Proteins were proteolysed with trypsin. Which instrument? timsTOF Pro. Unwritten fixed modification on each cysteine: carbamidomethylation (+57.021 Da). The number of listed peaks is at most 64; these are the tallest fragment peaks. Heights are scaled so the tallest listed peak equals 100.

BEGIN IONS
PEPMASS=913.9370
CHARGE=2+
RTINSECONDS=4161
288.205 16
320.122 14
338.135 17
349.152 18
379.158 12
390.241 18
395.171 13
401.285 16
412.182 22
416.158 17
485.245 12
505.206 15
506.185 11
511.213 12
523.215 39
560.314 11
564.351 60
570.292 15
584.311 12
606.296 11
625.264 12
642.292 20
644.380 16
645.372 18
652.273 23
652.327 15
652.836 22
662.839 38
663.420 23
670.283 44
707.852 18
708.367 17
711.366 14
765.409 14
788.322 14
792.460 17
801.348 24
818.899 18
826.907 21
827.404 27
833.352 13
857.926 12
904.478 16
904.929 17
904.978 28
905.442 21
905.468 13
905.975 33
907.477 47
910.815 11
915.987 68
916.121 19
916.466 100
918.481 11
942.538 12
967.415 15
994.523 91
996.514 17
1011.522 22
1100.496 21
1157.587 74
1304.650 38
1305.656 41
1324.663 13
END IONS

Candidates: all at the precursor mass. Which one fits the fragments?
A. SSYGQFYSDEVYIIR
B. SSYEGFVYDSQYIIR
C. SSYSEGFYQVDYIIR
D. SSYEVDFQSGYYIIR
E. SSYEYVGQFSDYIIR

SSYGQFYSDEVYIIR, listed as A. Tally of matched b and y ions: 15 for A, 6 for B, 5 for C, 5 for D and 5 for E.

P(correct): 99%
Peaks accounted for:
- 288.21: y2
- 401.29: y3
- 564.35: y4
- 663.42: y5
- 792.46: y6
- 907.48: y7
- 994.52: y8
- 1157.59: y9
- 1304.65: y10
- 652.84: y10²⁺
- 826.91: y13²⁺
- 338.14: b3
- 523.22: b5
- 670.28: b6
- 833.35: b7
- 570.29: y9-H2O²⁺
- 707.85: y11-H2O²⁺
- 320.12: b3-H2O
- 505.21: b5-H2O
- 506.19: b5-NH3
- 652.27: b6-H2O
- 642.29: a6
- 904.93: precursor-H2O²⁺
- 349.15: int YGQ
- 390.24: int YII
- 827.40: y13²⁺ 13C
- 1305.66: y10 13C